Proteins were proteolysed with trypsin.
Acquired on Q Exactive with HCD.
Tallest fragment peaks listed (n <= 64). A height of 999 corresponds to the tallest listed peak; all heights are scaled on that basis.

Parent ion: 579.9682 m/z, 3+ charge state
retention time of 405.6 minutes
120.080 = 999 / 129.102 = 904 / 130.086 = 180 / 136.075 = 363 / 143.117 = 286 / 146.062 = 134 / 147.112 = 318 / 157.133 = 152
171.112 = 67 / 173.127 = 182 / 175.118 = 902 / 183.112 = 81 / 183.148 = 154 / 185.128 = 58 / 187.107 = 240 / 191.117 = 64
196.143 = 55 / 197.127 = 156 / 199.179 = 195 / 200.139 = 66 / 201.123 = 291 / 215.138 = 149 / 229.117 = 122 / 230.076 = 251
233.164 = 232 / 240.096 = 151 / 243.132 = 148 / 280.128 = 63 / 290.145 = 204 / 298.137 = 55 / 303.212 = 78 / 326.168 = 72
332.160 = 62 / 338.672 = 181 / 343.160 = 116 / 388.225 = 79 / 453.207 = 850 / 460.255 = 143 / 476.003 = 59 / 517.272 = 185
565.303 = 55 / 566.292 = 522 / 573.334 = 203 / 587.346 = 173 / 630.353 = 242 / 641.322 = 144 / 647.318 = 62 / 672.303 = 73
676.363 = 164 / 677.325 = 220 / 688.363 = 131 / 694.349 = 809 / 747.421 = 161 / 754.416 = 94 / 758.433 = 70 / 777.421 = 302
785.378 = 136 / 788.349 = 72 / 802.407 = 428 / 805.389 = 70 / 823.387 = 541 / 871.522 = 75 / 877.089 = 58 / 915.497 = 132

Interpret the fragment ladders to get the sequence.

The precursor at m/z 579.9682, charge 3+, has a neutral mass of 1736.883 Da.

Here is the y series, read from the C-terminus and starting from water plus a proton (19.018):
y1 175.118: +156.100 = R
y2 290.145: +115.027 = D
y3 453.207: +163.062 = Y
y4 566.292: +113.085 = L/I
y5 694.349: +128.057 = Q
y6 823.387: +129.038 = E
Going from the last y ion to the whole peptide (MH+): 914.50 = unidentified residues

b ladder as read from the N-terminus, with a proton (1.007) as the base:
b? 460.255: +459.248 = unidentified residues
b? 573.334: +113.079 = L/I
b? 688.363: +115.029 = D
b? 802.407: +114.044 = N
b? 915.497: +113.090 = L/I

Combined: [gap 459.248]LDNLEQLYDR. These steps give only the mass of each gap. Read L as L or I.

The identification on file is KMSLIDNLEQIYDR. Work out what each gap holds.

KMSL weighs 459.252, for the gap of 459.248.
Peptide mass: 1736.877 Da (calculated).

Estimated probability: 0.99
Peaks accounted for:
136.08 Imm-Y
173.13 internal SL-CO
175.12 y1
183.11 internal SL-H2O
201.12 internal SL
215.14 internal LE-CO
229.12 internal ID
230.08 internal DN
243.13 internal LE
290.15 y2
332.16 internal MSL
338.67 y5-H2O++
343.16 internal IDN
453.21 y3
460.26 b4
566.29 y4
573.33 b5
677.33 y5-NH3
688.36 b6
694.35 y5
785.38 b7-NH3
802.41 b7
805.39 y13++
823.39 y6
915.50 b8